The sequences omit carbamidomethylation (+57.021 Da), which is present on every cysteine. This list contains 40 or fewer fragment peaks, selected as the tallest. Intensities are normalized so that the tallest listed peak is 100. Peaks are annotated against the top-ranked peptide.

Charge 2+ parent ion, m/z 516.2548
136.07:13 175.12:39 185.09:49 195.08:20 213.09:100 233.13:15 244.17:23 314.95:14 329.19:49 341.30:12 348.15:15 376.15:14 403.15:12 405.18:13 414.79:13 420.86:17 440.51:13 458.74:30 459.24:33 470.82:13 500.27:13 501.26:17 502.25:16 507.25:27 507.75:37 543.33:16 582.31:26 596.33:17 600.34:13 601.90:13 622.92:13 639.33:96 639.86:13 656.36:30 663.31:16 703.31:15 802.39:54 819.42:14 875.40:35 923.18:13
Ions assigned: 175.12: y1+ +R, 329.19: y3+ +PG, 656.36: y7+, 819.42: y8+ +Y, 458.74: y9++ +P, 213.09: b2+ +[Formyl]-SP, 376.15: b3+ +Y, 703.31: b7+, 582.31: y6-NH3+, 639.33: y7-NH3+, 802.39: y8-NH3+, 195.08: b2-H2O+, 185.09: a2+, 348.15: a3+, 507.25: precursor-H2O++, 136.07: Y immonium, 459.24: y9++ 13C
Peptide candidates:
* [Formyl]-SPYGGGRPGR [85%]
* S[Formyl]PYGGGRPGR [5%]
The doubt is over which residue is modified.
Modified residues: formylation on the N-terminus; Monoisotopic mass: 1030.4944 Da; Precursor mass error: +0.6 ppm; Intensity explained: 62%; Bonds covered: 5 of 9; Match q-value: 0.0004; Species: Mus musculus

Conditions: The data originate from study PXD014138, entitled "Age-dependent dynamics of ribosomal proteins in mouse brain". Taxon: Mus musculus. Recorded for this sample: strain: CD-1 IGS. Proteins were subjected to digestion with trypsin. The instrument in this experiment was Orbitrap Fusion.